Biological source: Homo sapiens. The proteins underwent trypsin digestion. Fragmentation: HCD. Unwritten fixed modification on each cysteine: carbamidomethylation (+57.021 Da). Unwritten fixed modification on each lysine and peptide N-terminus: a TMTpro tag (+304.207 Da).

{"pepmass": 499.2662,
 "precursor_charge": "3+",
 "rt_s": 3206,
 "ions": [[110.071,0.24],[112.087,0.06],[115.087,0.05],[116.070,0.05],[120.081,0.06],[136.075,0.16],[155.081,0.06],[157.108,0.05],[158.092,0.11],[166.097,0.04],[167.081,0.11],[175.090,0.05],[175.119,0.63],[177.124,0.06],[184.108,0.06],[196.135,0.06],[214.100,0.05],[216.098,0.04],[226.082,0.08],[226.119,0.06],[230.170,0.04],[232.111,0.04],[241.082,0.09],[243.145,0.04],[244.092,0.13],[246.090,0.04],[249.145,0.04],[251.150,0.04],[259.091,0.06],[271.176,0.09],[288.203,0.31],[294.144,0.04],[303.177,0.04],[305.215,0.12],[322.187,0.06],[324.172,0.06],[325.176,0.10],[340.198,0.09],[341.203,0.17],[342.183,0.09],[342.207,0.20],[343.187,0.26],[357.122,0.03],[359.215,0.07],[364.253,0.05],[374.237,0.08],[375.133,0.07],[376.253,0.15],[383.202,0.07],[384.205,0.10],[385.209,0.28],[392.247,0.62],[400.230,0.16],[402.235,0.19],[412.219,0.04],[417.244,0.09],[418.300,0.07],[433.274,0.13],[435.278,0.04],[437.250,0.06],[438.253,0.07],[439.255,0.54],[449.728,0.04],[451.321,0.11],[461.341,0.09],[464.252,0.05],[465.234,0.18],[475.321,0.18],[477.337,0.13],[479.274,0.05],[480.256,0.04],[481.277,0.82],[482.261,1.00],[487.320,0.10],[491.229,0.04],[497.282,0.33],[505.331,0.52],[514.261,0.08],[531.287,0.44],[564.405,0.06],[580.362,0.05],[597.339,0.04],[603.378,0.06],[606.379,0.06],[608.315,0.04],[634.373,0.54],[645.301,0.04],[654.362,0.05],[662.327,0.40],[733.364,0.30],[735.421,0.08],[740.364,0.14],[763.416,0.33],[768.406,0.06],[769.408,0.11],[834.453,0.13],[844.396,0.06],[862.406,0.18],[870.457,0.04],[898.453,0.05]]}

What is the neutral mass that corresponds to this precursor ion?
From (m/z − 1.00728) × 3 we get 1494.777 Da.

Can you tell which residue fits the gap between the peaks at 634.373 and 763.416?
Subtraction gives 129.043, which matches the residue mass of glutamate (E) (129.043).

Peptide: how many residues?
It has 10 residues.

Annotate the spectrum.
175.12 [y_1 +R], 288.20 [y_2 +I], 417.24 [y_3 +E], 531.29 [y_4 +N], 662.33 [y_5 +M], 733.36 [y_6 +A], 862.41 [y_7 +E], 392.25 [b_1 +S], 505.33 [b_2 +I], 634.37 [b_3 +E], 763.42 [b_4 +E], 834.45 [b_5 +A], 157.11 [y_1-H2O], 158.09 [y_1-NH3], 271.18 [y_2-NH3], 514.26 [y_4-NH3], 645.30 [y_5-NH3], 844.40 [y_7-H2O], 487.32 [b_2-H2O], 364.25 [a_1], 477.34 [a_2], 606.38 [a_3], 735.42 [a_4], 357.12 [internal MNE-H2O], 375.13 [internal MNE], 112.09 [immonium R-NH3], 305.22 [intact tag]

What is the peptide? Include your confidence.
SIEEAMNEIR
Posterior probability: 90%

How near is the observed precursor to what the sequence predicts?
The m/z should be 499.2630 in theory, so the error is +6.3 ppm.

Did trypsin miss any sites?
It has none.